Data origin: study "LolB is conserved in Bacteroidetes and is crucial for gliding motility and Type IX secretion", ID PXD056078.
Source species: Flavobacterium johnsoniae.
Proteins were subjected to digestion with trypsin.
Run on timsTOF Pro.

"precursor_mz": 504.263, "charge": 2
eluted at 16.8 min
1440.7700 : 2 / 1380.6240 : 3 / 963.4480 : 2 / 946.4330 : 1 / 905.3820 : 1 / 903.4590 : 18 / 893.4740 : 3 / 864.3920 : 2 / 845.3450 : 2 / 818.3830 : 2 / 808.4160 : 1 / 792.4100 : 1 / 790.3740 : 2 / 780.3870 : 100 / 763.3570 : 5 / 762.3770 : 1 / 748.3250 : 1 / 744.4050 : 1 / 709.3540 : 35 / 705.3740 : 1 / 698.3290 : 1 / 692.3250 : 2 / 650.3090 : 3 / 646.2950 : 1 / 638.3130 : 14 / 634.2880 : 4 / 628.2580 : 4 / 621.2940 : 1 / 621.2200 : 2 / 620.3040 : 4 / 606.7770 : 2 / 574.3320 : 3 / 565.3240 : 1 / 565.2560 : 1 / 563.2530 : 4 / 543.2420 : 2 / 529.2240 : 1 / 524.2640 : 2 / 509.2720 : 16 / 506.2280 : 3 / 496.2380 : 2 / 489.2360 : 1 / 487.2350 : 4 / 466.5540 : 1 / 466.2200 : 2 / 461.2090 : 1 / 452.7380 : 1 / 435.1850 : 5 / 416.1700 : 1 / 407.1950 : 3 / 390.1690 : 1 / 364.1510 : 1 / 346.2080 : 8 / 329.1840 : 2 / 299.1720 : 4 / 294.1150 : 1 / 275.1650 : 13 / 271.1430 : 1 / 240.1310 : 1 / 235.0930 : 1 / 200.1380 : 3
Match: NIAAEYAQK, almost certain
Molecular formula: C44H70N12O15
Calculated mass: 1006.5084 Da
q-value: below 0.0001
From protein: Short-chain dehydrogenase (BKM63_01755, A0A1J7BZ92)
Residues: 169-177
Organism: Flavobacterium johnsoniae
Observed mass: 1006.511 Da
Residues whose order the peaks leave open: A7-K9
Fragment annotation:
- y3, 346.2080
- y4, 509.2720
- y5, 638.3130
- y6, 709.3540
- y7, 780.3870
- y8, 893.4740
- b3, 299.1720
- y3-17, 329.1840
- y5-18, 620.3040
- y5-17, 621.2940
- y6-17, 692.3250
- y7-18, 762.3770
- y7-17, 763.3570
- a2, 200.1380
- AEY internal, 364.1510
- AAEY internal, 435.1850